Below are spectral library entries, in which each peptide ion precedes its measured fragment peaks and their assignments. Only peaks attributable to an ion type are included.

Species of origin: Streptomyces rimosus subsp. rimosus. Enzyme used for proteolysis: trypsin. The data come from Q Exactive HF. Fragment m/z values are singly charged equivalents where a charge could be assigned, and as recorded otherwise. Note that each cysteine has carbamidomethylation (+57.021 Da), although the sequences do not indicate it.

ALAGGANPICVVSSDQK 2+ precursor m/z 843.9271
[129.103,147] "y1-H2O"
[147.113,120] "y1"
[157.134,232] "a2"
[185.129,279] "b2"
[186.088,155] "internal AGG"
[257.124,96] "internal AGGA"
[275.170,99] "y2"
[325.190,106] "internal NPI"
[371.172,151] "internal PIC"
[441.245,113] "b6"
[564.264,331] "y5"
[566.786,110] "y10²⁺"
[663.331,211] "y6"
[762.396,125] "y7"
[922.429,391] "y8"
[1132.569,999] "y10"
[1246.613,251] "y11"
[1431.687,108] "y14"
P(correct): 0.99